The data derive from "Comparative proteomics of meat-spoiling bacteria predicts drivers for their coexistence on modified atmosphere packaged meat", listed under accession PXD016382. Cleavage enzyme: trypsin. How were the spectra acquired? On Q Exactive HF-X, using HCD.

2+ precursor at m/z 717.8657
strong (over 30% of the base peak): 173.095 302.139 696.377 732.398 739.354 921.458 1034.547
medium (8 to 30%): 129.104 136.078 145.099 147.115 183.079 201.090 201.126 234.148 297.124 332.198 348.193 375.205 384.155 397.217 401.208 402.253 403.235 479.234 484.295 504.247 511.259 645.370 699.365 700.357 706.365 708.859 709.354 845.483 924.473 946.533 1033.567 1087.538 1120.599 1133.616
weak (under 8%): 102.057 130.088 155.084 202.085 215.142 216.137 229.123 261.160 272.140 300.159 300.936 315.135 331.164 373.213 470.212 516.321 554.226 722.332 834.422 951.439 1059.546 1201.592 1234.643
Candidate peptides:
- RDVLPDPMYNSK (99%)
Modifications: none
Formula: C62H99N17O20S
Calculated mass: 1433.6973 Da
Explained intensity: 41%
Cleavages seen: 8 of 11
Observed mass: 1433.717 Da
Residues whose order the peaks leave open: R1-D2, V3-L4, P5-D6
Ion assignments:
mz,ion
147.115,y1 +K
234.148,y2 +S
348.193,y3 +N
511.259,y4 +Y
739.354,y6 +PM
951.439,y8 +PD
272.140,b2 +RD
484.295,b4 +VL
696.377,b6 +PD
397.217,b7++ +P
924.473,b8 +M
1087.538,b9 +Y
1201.592,b10 +N
129.104,y1-H2O
130.088,y1-NH3
216.137,y2-H2O
331.164,y3-NH3
722.332,y6-NH3
1059.546,a9
708.859,precursor-H2O++
709.354,precursor-NH3++
136.078,imm. Y
Probably mixed in: EANSSTLSELAGQK [z=2] - b2 201.090, b3 315.135, y3 332.198, y4 403.235, y5 516.321, y6 645.370, y7 732.398, y8 845.483, y9 946.533, y10 1033.567, y11 1120.599, y12 1234.643